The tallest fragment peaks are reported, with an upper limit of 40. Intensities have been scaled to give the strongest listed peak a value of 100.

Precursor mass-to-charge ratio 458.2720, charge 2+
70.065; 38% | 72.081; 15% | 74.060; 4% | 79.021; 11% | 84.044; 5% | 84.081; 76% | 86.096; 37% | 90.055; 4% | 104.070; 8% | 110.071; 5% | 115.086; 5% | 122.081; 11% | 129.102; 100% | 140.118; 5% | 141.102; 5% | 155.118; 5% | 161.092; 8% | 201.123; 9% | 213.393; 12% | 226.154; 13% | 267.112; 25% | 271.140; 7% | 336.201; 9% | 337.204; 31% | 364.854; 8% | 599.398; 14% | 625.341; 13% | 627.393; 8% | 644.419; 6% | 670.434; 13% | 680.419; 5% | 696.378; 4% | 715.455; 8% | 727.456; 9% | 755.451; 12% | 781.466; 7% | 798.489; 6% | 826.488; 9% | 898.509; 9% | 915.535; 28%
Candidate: RAKASIQAA 60%; alternatively RGTAKLQAA 25%
Measured neutral mass: 914.529 Da
Identified fragments, assuming the first: 84.044 [imm Q-NH3], 84.081 [imm K-NH3], 86.096 [imm L/I], 90.055 [y1], 161.092 [y2], 271.140 [y3-H2O], 599.398 [a6], 627.393 [b6], 727.456 [a7], 755.451 [b7], 798.489 [a8], 826.488 [b8], 915.535 [precursor]

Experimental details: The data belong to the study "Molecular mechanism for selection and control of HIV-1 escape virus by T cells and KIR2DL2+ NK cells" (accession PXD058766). Species listed for the study: Homo sapiens and Human immunodeficiency virus 1. The experiment did not involve protease digestion of the sample. Instrument | Q Exactive HF.